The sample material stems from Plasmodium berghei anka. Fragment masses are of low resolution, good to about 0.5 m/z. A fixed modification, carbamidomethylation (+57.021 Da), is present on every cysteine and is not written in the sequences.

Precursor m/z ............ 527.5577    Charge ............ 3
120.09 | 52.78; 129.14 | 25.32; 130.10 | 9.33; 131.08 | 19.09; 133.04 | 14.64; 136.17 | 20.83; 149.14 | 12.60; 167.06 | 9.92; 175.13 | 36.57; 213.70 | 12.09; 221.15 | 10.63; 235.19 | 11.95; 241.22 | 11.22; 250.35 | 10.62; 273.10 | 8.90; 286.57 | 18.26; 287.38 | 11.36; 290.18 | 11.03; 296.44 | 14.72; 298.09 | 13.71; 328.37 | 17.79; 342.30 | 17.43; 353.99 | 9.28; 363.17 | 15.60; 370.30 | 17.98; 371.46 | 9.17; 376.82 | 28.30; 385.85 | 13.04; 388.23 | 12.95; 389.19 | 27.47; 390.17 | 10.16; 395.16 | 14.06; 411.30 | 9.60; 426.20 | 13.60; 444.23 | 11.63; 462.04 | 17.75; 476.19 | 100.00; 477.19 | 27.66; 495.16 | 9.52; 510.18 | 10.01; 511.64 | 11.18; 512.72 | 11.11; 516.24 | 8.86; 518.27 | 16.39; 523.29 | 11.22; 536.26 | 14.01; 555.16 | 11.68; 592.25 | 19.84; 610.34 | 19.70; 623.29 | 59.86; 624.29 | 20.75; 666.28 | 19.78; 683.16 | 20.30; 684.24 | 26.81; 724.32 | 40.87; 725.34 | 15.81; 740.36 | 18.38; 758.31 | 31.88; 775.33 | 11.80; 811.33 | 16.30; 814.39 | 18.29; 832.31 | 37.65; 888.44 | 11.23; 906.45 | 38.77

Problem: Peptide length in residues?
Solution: Its length is 13 residues.

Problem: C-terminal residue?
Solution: R, arginine.

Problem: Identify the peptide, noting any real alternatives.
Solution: {"CPHCQSSTFSVDR": 0.99}

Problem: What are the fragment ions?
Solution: {"120.09": "imm F", "133.04": "a1", "175.13": "y1", "273.10": "y2-17", "290.18": "y2", "342.30": "b5^2+", "363.17": "y6^2+", "385.85": "b6^2+", "389.19": "y3", "390.17": "y3 13C", "395.16": "b3", "476.19": "y4", "477.19": "y4 13C", "555.16": "b4", "623.29": "y5", "624.29": "y5 13C", "683.16": "b5", "724.32": "y6", "725.34": "y6 13C", "811.33": "y7"}

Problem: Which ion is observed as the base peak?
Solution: Assignment for m/z 476.19: y4, i.e. the last 4 residues (SVDR), charge 1+.

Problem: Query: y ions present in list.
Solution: y1, y2, y3, y4, y5, y6 and y7.